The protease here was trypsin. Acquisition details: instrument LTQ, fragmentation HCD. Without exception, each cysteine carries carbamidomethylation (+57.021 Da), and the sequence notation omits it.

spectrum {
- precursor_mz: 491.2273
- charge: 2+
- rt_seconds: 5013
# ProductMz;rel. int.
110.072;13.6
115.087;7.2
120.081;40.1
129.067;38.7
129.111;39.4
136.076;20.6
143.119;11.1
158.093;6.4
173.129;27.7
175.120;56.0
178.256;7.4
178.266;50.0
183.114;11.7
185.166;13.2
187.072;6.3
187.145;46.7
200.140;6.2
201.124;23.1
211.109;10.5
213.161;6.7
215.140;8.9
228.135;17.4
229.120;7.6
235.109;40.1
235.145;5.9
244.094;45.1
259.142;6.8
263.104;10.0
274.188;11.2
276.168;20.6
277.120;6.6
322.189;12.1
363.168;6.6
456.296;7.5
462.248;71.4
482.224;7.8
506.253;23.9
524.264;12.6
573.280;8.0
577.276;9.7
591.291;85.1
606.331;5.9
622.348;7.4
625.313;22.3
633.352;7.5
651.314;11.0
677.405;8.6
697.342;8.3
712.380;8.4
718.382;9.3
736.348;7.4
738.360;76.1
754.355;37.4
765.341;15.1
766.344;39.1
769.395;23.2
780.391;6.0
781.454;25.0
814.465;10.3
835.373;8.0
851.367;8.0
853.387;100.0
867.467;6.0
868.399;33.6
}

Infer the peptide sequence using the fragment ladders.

Neutral precursor mass: 980.440 Da, from m/z 491.2273 at charge 2+.

Stepping through the y ions from the C-terminus, beginning from water plus a proton (19.018):
y1 175.120: +156.102 = R
y2 276.168: +101.048 = T
y3 462.248: +186.080 = W
y4 591.291: +129.043 = E
y5 738.360: +147.069 = F
y6 853.387: +115.027 = D
MH+ - last y ion: 128.06 = a gap that fits Q, or A + G (order open)

From a start of one proton (1.007), the b ions read from the N-terminal end:
b? 129.067: +128.060 = a gap that fits Q, or A + G (order open)
b? 244.094: +115.027 = D

Putting the steps together: [128.060 Da]DFEWTR. This is not a full sequence.

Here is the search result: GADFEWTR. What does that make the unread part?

128.060: GA, 128.059 by calculation
Calculated mass 980.435 Da; observed 980.440 Da.

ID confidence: firm, 99%
Interpreted peaks:
  120.081 immonium F
  129.067 b2
  158.093 y1-17
  175.120 y1
  187.072 int(AD)
  235.109 int(DF-28)
  244.094 b3
  259.142 y2-17
  263.104 int(DF)
  276.168 y2
  277.120 int(FE)
  462.248 y3
  482.224 precursor-18^2
  573.280 y4-18
  591.291 y4
  738.360 y5
  835.373 y6-18
  853.387 y6